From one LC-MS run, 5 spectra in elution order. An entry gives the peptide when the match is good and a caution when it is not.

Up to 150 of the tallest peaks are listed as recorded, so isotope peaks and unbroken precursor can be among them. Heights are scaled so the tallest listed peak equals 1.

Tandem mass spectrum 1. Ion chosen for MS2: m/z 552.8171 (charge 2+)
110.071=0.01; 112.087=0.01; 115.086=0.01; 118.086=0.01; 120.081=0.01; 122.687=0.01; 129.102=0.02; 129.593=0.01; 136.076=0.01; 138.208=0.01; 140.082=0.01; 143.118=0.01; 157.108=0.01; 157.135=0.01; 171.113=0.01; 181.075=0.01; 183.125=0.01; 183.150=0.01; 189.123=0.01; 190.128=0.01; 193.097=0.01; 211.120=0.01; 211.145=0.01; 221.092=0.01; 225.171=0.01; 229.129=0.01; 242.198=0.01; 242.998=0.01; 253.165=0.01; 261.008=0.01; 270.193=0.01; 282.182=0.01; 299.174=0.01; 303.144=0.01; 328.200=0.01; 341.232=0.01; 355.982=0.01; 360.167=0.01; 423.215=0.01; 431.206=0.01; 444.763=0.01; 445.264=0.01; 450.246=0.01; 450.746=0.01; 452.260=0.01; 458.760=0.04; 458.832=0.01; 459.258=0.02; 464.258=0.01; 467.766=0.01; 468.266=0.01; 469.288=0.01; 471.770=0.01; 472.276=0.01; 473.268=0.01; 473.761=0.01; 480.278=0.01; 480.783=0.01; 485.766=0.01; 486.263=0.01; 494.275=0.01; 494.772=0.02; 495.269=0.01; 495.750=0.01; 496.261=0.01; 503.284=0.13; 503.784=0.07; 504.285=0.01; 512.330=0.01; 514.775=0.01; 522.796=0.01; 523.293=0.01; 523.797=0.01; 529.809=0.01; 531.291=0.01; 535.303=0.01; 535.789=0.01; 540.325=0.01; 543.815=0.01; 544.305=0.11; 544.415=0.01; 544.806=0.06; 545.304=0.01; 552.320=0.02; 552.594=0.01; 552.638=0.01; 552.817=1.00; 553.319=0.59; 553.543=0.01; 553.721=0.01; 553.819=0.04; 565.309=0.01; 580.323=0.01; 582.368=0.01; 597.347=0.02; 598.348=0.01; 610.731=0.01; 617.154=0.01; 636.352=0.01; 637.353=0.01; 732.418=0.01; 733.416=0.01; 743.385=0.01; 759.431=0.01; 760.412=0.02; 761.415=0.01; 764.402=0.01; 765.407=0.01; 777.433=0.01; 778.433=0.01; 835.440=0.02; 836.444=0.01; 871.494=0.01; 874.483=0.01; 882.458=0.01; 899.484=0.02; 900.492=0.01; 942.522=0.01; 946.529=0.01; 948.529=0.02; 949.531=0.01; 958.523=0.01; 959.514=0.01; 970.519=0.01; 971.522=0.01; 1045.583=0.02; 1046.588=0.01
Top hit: no confident match

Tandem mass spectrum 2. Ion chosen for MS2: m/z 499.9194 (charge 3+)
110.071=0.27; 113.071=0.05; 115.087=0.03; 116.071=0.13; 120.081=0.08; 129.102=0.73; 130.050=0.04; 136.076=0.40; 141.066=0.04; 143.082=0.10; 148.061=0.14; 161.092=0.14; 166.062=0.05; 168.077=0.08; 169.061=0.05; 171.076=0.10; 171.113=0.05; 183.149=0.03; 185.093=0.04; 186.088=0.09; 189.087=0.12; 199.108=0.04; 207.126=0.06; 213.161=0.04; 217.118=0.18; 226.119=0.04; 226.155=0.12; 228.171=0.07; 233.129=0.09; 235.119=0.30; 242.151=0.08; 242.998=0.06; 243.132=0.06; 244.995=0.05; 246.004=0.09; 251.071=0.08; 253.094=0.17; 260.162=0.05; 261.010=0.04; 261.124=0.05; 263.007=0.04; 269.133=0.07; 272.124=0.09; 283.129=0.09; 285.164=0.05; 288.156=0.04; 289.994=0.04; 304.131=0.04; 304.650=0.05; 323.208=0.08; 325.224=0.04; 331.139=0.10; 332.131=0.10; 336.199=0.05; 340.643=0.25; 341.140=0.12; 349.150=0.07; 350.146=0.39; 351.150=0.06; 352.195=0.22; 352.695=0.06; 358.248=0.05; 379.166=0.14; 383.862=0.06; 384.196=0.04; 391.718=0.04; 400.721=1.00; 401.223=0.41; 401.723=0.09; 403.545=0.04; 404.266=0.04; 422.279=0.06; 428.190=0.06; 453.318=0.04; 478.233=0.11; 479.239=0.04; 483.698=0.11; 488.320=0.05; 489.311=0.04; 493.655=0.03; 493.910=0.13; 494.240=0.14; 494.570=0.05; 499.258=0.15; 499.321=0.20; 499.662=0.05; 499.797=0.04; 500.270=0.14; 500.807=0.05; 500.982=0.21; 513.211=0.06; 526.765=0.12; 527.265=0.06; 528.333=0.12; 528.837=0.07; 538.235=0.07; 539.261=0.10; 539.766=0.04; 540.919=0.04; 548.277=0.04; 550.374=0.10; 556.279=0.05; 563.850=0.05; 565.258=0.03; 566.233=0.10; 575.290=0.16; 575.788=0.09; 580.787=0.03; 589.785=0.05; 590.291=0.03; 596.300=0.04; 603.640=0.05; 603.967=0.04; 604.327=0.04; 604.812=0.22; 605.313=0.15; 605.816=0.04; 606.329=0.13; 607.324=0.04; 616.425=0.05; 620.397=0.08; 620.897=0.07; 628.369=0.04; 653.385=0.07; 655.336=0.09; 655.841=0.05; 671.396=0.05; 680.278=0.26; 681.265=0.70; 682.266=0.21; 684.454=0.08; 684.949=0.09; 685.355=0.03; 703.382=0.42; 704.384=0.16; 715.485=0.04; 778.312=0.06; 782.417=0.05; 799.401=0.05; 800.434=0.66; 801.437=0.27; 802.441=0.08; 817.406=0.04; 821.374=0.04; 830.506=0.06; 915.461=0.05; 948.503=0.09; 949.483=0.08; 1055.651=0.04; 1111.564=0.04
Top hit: STTPYSEKDTKQI - 0.90
Residues the ladder does not order: S1-T2, S6-K8, D9-K11, Q12-I13
Identified fragments:
* 260.162 = y2
* 604.327 = y5
* 948.503 = y8
* 1111.564 = y9
* 604.812 = y10++
* 403.545 = y10+++
* 655.336 = y11++
* 189.087 = b2
* 242.151 = y2-H2O
* 243.132 = y2-NH3
* 596.300 = y10-NH3++
* 171.076 = b2-H2O
* 272.124 = b3-H2O
* 161.092 = a2
* 494.240 = prec-NH3+++
* 136.076 = immonium Y
* 494.570 = prec-NH3+++ isotope
* 605.313 = y10++ isotope
* 605.816 = y10++ 2nd isotope
* 655.841 = y11++ isotope
Likely co-fragmented peptide: QGYPHDPPKVKCE (3+), giving y1 148.061, b2 186.088, y2 251.071, b3 349.150, y3 379.166, y4 478.233, y5 606.329, y6 703.382, y7 800.434, y8 915.461

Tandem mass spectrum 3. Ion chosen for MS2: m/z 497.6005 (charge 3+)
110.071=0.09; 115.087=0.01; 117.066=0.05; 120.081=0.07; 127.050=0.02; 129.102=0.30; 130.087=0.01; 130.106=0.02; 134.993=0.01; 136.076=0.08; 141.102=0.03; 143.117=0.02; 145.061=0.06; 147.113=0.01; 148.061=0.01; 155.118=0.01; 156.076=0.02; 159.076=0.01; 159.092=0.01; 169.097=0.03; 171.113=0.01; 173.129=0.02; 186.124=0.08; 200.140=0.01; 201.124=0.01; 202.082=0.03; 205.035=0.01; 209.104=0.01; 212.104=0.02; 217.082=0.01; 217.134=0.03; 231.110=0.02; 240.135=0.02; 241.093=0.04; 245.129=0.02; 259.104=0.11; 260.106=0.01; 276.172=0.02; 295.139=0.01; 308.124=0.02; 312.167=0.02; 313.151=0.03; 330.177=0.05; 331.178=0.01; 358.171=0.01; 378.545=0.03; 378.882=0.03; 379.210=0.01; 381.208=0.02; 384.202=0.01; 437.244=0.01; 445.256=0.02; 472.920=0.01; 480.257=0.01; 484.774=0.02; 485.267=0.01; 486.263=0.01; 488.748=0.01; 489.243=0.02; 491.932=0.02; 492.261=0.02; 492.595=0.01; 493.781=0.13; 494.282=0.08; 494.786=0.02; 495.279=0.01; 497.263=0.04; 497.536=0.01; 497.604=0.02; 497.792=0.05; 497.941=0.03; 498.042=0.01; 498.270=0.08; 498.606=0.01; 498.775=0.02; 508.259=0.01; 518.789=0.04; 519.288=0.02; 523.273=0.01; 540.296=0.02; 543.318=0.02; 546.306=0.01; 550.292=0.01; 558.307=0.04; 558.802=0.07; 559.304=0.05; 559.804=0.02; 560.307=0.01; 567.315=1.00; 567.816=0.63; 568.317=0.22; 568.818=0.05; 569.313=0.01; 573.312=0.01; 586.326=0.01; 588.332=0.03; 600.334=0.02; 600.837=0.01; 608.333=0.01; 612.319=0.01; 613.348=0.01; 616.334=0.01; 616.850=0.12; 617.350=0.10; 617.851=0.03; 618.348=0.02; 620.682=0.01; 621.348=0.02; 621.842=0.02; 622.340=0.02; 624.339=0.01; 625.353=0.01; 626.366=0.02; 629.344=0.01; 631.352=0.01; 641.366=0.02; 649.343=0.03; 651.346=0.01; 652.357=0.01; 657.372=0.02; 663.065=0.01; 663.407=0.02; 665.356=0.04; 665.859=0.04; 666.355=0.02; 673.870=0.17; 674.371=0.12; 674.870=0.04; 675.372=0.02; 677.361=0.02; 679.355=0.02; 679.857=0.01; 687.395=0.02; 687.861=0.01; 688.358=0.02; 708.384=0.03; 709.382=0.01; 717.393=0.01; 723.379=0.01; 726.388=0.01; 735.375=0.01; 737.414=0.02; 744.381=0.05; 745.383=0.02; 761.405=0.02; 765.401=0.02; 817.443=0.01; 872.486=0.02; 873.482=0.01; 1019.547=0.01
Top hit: GSNVPFKPRGREF - 0.98
Residues the ladder does not order: P8-F13
Identified fragments:
* 761.405 = y6
* 381.208 = y6++
* 445.256 = y7++
* 518.789 = y8++
* 567.315 = y9++
* 616.850 = y10++
* 673.870 = y11++
* 717.393 = y12++
* 145.061 = b2
* 259.104 = b3
* 358.171 = b4
* 744.381 = y6-NH3
* 1019.547 = y8-NH3
* 558.307 = y9-H2O++
* 558.802 = y9-NH3++
* 608.333 = y10-NH3++
* 665.356 = y11-NH3++
* 708.384 = y12-H2O++
* 127.050 = b2-H2O
* 241.093 = b3-H2O
* 117.066 = a2
* 231.110 = a3
* 330.177 = a4
* 497.604 = prec+++
* 202.082 = internal-SN
* 217.134 = internal-PF-CO
* 245.129 = internal-PF
* 276.172 = internal-FK
* 120.081 = immonium F
* 260.106 = b3 isotope
* 331.178 = a4 isotope
* 497.941 = prec+++ isotope
* 519.288 = y8++ isotope
* 559.304 = y9-NH3++ isotope
* 559.804 = y9-NH3++ 2nd isotope
* 560.307 = y9-NH3++ 3rd isotope
* 567.816 = y9++ isotope
* 568.317 = y9++ 2nd isotope
* 568.818 = y9++ 3rd isotope
* 617.350 = y10++ isotope
* 617.851 = y10++ 2nd isotope
* 618.348 = y10++ 3rd isotope
* 665.859 = y11-NH3++ isotope
* 666.355 = y11-NH3++ 2nd isotope
* 674.371 = y11++ isotope
* 674.870 = y11++ 2nd isotope
* 675.372 = y11++ 3rd isotope
* 745.383 = y6-NH3 isotope

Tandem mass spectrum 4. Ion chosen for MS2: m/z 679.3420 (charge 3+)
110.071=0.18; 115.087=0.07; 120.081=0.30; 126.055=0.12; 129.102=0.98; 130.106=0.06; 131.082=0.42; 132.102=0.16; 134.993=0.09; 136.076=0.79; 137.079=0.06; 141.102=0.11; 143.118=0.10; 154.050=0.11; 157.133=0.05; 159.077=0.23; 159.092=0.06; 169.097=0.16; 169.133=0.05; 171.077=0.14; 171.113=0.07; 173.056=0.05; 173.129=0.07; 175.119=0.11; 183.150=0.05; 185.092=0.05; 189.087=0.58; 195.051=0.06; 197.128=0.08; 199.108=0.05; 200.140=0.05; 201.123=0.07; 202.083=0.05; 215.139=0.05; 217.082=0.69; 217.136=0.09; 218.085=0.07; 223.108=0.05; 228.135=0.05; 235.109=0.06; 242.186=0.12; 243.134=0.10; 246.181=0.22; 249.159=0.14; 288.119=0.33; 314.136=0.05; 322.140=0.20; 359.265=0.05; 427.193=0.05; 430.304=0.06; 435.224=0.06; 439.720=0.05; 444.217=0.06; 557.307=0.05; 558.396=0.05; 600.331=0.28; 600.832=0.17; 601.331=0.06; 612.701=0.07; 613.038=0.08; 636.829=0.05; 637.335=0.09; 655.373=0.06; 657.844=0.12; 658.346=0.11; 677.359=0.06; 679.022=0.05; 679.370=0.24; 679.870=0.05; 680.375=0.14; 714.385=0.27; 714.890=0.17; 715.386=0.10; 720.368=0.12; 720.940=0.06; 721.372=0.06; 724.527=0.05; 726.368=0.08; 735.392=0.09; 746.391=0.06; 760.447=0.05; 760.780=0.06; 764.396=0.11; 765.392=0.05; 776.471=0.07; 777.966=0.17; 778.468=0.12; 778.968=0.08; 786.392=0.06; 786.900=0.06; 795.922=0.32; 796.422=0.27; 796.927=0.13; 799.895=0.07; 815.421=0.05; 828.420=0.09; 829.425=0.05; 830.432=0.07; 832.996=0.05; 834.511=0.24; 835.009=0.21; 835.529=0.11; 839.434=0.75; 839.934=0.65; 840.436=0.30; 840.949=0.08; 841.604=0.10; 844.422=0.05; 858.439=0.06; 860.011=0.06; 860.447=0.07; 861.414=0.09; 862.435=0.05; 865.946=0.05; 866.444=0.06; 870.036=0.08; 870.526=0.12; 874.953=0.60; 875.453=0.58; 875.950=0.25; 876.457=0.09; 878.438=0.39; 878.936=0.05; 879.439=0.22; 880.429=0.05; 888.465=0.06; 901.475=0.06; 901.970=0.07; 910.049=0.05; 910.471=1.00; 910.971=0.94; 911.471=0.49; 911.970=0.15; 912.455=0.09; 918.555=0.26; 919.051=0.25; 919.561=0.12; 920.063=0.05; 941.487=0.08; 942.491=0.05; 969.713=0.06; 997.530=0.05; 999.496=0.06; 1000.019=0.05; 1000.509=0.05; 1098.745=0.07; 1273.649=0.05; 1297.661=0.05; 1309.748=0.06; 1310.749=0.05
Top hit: SEAASYLDQISRYYITR - 0.99
Residues the ladder does not order: S1-E2, Q9-T16
Identified fragments:
* 175.119 = y1
* 600.331 = y9++
* 657.844 = y10++
* 714.385 = y11++
* 795.922 = y12++
* 839.434 = y13++
* 874.953 = y14++
* 910.471 = y15++
* 217.082 = b2
* 288.119 = b3
* 941.487 = y7-NH3
* 1297.661 = y10-NH3
* 830.432 = y13-H2O++
* 865.946 = y14-H2O++
* 866.444 = y14-NH3++
* 189.087 = a2
* 131.082 = internal-AS-CO
* 159.077 = internal-AS
* 173.129 = internal-IS-CO
* 197.128 = internal-IT-H2O
* 201.123 = internal-IS
* 215.139 = internal-IT
* 322.140 = internal-ASY
* 435.224 = internal-ASYL
* 136.076 = immonium Y
* 137.079 = immonium Y isotope
* 218.085 = b2 isotope
* 600.832 = y9++ isotope
* 601.331 = y9++ 2nd isotope
* 658.346 = y10++ isotope
* 714.890 = y11++ isotope
* 715.386 = y11++ 2nd isotope
* 796.422 = y12++ isotope
* 796.927 = y12++ 2nd isotope
* 839.934 = y13++ isotope
* 840.436 = y13++ 2nd isotope
* 875.453 = y14++ isotope
* 875.950 = y14++ 2nd isotope
* 876.457 = y14++ 3rd isotope
* 910.971 = y15++ isotope
* 911.471 = y15++ 2nd isotope
* 911.970 = y15++ 3rd isotope
* 942.491 = y7-NH3 isotope

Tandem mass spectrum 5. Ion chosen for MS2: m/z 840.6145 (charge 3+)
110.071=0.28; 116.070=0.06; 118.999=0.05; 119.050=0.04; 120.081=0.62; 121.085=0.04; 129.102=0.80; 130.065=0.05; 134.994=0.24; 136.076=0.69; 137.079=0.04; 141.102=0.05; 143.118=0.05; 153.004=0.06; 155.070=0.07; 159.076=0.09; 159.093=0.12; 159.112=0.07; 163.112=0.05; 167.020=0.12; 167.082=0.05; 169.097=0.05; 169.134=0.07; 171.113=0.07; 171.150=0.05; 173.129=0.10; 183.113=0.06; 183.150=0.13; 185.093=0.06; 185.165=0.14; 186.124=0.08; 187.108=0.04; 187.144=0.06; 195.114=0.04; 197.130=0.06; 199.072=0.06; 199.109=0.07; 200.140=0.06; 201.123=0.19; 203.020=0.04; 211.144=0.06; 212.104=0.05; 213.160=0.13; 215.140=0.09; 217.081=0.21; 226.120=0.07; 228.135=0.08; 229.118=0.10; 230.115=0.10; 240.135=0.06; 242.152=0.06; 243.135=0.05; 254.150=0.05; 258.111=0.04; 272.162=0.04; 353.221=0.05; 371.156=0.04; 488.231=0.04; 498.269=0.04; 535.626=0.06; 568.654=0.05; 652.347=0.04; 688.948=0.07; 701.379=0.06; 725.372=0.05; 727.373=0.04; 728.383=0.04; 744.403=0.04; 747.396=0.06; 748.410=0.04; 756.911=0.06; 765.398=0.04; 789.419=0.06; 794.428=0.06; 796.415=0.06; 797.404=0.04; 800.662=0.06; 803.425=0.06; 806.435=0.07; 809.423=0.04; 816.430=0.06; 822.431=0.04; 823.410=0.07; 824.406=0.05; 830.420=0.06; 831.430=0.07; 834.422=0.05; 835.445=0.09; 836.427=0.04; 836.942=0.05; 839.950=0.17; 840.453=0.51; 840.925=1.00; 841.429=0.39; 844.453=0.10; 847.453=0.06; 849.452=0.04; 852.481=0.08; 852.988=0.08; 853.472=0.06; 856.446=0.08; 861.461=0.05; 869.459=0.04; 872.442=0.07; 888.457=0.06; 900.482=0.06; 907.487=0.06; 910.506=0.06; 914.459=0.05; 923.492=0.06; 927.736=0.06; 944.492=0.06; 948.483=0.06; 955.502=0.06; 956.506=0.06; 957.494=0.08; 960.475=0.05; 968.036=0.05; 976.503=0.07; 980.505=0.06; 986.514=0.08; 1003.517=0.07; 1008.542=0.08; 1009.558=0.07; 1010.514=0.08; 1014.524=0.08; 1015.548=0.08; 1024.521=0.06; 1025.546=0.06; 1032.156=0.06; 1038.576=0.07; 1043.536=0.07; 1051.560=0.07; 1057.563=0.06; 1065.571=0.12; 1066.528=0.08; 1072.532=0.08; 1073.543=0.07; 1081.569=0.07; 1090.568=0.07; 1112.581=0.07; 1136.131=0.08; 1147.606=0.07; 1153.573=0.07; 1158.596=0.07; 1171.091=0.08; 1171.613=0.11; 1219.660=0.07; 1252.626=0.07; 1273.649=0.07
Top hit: no confident match

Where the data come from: Species listed for the study: Escherichia coli and Homo sapiens. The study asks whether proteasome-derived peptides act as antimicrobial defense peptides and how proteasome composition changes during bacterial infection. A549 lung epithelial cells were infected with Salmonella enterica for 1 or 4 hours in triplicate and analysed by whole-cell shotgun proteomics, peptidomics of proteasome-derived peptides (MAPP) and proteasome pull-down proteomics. Conditions of this sample: strain: A549; material: cells. The experiment did not involve protease digestion of the sample. Recorded with HCD fragmentation (instrument: Orbitrap Exploris 480).